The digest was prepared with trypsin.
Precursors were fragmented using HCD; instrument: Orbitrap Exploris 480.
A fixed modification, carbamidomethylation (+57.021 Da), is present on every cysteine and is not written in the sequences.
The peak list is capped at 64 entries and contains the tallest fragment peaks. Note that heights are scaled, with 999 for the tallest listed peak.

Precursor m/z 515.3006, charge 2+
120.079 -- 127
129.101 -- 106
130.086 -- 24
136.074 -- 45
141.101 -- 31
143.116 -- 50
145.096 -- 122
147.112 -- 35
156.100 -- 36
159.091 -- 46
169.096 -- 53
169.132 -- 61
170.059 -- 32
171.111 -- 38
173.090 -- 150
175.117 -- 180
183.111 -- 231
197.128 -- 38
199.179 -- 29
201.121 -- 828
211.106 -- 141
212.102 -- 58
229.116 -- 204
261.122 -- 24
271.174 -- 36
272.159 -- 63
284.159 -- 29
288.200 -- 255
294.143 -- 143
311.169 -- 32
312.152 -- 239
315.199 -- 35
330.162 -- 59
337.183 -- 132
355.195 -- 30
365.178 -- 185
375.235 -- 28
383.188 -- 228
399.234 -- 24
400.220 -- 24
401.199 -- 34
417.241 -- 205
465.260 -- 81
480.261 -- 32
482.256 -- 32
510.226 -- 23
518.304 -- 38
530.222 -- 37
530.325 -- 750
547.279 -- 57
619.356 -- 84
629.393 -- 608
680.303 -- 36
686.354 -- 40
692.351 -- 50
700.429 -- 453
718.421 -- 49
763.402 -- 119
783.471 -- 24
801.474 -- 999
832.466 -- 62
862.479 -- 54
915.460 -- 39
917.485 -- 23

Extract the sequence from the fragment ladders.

Converting the precursor at m/z 515.3006 (2+) to neutral mass gives 1028.587 Da.

Here is the y series, read from the C-terminus and starting from water plus a proton (19.018):
y1 175.117: +156.099 = R
y2 288.200: +113.083 = L/I
y3 417.241: +129.041 = E
y4 530.325: +113.084 = L/I
y5 629.393: +99.068 = V
y6 700.429: +71.036 = A
y7 801.474: +101.045 = T
Mass difference, last y ion to MH+: 228.12 = maybe D + L/I, or E + V; order not shown

b series (read from the N-terminus; start 1.007, a proton):
b2 229.116: +228.109 = maybe D + L/I, or E + V, or M + P; order not shown
b3 330.162: +101.046 = T
b4 401.199: +71.037 = A

What the steps support is [228.109]TAVLELR; they leave the rest open. L is written for L/I.

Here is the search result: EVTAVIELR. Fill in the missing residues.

Gap 228.109 -> EV (228.111)
Whole peptide: calculated 1028.587 Da, measured 1028.587.

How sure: 99%
Ion assignments: 801.474 y7, 201.121 a2, 530.325 y4, 629.393 y5, 700.429 y6, 288.200 y2, 312.152 b3-H2O, 383.188 b4-H2O, 417.241 y3, 229.116 b2, 175.117 y1, 173.090 int(TA), 211.106 b2-H2O, 145.096 int(TA-CO), 272.159 int(VTA), 330.162 b3, 143.116 int(AV-CO), 171.111 int(AV), 271.174 y2-NH3, 315.199 y5²⁺, 401.199 b4, 482.256 b5-H2O, 399.234 y3-H2O, 783.471 y7-H2O